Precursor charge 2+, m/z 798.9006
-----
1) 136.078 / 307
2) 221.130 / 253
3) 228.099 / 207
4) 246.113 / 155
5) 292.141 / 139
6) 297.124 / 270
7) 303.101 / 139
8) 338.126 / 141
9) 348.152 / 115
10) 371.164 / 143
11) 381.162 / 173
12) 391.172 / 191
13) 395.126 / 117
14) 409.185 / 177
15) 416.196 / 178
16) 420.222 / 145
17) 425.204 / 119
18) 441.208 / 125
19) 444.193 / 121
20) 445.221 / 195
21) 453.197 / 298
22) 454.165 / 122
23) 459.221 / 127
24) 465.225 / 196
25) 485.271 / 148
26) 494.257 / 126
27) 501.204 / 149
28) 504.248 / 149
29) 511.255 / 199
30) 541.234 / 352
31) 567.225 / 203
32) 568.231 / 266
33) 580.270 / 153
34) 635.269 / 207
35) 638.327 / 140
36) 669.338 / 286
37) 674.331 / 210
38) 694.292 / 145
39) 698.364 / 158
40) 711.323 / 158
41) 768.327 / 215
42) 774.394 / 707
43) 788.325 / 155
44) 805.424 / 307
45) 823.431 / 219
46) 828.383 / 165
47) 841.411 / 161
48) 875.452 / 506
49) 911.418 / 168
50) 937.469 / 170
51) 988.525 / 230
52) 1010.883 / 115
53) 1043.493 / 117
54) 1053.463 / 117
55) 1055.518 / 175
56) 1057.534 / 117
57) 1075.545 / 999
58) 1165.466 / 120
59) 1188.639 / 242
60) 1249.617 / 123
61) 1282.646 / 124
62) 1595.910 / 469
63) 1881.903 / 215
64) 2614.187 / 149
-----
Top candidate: ASSYLSLTPEQWKS (99%)
Elemental formula: C72H109N17O24
Error: +2.2 ppm
Matched intensity: 38%
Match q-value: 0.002
Measured neutral mass: 1595.787 Da
Annotation:
1075.545,y9+
774.394,y6+
875.452,y7+
805.424,b8-H2O+
136.078,Imm-Y
669.338,int PEQWK
1188.639,y10+
988.525,y8+
823.431,b8+
228.099,b3-H2O+
391.172,b4-H2O+
409.185,b4+
246.113,b3+
504.248,b5-H2O+
420.222,y3+
444.193,int EQW
1057.534,y9-H2O+

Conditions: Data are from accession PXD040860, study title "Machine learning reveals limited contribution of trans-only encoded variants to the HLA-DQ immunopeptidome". Source organism: Homo sapiens. Sample details: run type: fraction series; strain: IHW09093; material: HLA-homozygous B lymphoblastoid cells; medium: RPMI with 15% fetal bovine serum and sodium pyruvate; extract: HLA-DQ-bound peptides (SPVL3 antibody affinity eluate); fraction: RP-HPLC fraction 22. The peptides were analyzed without enzymatic digestion. The instrument was TripleTOF 5600.